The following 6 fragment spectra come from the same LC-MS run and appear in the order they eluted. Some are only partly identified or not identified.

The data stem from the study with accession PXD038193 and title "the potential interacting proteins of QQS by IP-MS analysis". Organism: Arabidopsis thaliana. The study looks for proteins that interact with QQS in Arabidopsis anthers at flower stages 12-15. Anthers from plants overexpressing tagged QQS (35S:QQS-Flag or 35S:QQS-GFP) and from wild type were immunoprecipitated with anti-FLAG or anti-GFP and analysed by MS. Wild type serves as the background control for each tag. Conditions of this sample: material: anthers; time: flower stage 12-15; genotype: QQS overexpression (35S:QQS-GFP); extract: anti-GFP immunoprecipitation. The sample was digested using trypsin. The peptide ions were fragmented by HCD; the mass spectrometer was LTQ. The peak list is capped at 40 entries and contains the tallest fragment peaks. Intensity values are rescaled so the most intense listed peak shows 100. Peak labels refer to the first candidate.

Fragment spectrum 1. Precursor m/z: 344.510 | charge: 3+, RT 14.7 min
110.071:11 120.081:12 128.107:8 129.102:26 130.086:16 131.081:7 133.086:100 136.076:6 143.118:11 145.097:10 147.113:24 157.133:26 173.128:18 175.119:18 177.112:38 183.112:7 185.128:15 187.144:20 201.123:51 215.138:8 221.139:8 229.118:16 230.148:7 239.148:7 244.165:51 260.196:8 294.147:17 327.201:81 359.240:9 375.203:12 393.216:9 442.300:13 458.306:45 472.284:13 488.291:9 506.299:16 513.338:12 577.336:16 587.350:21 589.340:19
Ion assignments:
147.11	y1
260.20	y2
129.10	y1-H2O
130.09	y1-NH3
145.10	a2
110.07	immonium H
120.08	immonium F
Top hit: TAGEHFELK, probability 40%

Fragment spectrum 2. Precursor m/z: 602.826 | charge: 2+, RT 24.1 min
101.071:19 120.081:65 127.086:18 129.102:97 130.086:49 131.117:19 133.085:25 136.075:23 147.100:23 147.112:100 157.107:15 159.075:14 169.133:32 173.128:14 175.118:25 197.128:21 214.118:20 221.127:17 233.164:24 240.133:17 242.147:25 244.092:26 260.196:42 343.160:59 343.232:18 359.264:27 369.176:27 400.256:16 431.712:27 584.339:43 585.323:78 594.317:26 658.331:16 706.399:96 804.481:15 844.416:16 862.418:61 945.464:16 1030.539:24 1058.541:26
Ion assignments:
147.11	y1
343.23	y3
400.26	y4
658.33	b5
862.42	b7
431.71	b7++
1058.54	b9
129.10	y1-H2O
130.09	y1-NH3
1030.54	y9-H2O
844.42	b7-H2O
594.32	precursor-NH3++
101.07	immonium Q
120.08	immonium F
Top hit: RPFEQFGPVK, probability 75%

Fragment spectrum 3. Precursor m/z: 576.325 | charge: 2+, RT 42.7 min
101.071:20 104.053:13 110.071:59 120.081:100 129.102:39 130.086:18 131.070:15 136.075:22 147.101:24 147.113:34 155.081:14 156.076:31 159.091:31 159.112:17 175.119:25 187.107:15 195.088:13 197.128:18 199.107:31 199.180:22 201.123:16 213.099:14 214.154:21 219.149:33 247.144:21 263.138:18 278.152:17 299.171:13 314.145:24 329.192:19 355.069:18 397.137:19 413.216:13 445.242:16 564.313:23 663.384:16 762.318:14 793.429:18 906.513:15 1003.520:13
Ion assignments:
156.08	y1
213.10	y2
314.15	y3
413.22	y4
299.17	b3
195.09	y2-H2O
101.07	a1
214.15	a2
110.07	immonium H
Top hit: QLGVDILVTGH, probability 75%

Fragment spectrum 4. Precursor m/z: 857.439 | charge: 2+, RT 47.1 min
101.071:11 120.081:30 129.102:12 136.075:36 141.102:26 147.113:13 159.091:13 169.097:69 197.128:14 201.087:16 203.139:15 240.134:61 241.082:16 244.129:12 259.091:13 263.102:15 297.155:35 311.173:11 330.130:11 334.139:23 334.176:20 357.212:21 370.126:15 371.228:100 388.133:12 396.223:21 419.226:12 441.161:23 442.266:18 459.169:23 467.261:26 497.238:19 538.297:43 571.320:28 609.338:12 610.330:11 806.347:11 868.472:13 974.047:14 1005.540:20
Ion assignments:
203.14	y2
371.23	y4
442.27	y5
259.09	b2
388.13	b3
459.17	b4
806.35	b7
241.08	b2-H2O
370.13	b3-H2O
441.16	b4-H2O
240.13	int(APA)
297.16	int(PAQ)
330.13	int(EEA)
396.22	int(PAQV)
419.23	int(AIYA)
467.26	int(PAQVA)
538.30	int(PAQVAA)
101.07	immonium Q
136.08	immonium Y
Top hit: EEEAIYAPAQVAAPAAL, probability 90%
Modifications: none; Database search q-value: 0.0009; Termini: one end was not made by the enzyme

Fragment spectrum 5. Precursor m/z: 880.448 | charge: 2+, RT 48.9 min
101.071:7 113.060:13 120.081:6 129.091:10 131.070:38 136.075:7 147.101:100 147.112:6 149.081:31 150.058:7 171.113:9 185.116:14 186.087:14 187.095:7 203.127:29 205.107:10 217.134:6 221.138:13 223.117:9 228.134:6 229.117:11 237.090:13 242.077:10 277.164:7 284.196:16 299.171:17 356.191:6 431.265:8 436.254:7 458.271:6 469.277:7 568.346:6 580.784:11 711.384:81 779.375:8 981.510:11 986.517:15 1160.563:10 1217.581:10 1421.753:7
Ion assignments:
150.06	y1
237.09	y2
779.38	y7
171.11	b2
299.17	b3
469.28	b5
568.35	b6
981.51	b12
101.07	immonium Q
120.08	immonium F
Top hit: IGQVAVGGAGGNPFLGQSM, probability 90%
Modifications: none; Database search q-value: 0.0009; Termini: one end was not made by the enzyme

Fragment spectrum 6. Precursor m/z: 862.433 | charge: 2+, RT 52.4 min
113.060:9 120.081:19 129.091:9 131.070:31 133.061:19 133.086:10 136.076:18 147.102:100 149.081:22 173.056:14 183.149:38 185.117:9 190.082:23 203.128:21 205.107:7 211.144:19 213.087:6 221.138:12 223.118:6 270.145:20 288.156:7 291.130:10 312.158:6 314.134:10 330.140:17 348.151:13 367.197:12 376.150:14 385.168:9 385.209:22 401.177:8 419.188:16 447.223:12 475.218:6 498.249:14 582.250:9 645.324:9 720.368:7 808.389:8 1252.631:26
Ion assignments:
133.06	y1
190.08	y2
291.13	y3
348.15	y4
419.19	y5
582.25	y6
288.16	b3
385.21	b4
173.06	y2-NH3
330.14	y4-H2O
401.18	y5-H2O
270.15	b3-H2O
367.20	b4-H2O
314.13	int(PTD)
447.22	int(DAIF)
645.32	int(PTDAIF)
120.08	immonium F
136.08	immonium Y
Top hit: SSLPIPTDAIFYAGTGN, probability 99%
Modifications: none; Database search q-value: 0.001; Termini: one end was not made by the enzyme